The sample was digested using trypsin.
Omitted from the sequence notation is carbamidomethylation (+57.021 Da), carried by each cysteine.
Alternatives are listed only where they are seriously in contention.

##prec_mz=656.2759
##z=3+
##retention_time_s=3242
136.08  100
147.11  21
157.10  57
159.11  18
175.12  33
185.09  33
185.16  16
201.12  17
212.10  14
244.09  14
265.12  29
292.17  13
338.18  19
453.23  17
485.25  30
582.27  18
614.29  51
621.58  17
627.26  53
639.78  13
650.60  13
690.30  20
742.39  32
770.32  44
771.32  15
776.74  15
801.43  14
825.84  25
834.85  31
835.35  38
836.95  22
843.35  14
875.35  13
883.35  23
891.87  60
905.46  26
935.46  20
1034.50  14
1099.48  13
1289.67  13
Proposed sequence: SPNECTDEEYKEFYR (prob. 99%)
Modified residues: only the fixed ones; Calculated monoisotopic mass: 1965.8051 Da; Mass error: +0.4 ppm; Share of listed intensity explained: 76%; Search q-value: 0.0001; Order not shown by the fragments: none
Identified fragments: {"136.08": "immonium Y", "157.10": "a2", "175.12": "y1", "185.09": "b2", "212.10": "int. PN", "244.09": "int. NE", "292.17": "int. YK", "338.18": "y2", "453.23": "y6++", "485.25": "y3", "582.27": "y8++", "614.29": "y4", "627.26": "y14+++", "639.78": "y9++", "650.60": "p-NH3+++", "690.30": "y10++", "742.39": "y5", "770.32": "y11++", "825.84": "y12-H2O++", "834.85": "y12++", "835.35": "y12++ M+1", "883.35": "y13-NH3++", "891.87": "y13++", "905.46": "y6", "1034.50": "y7"}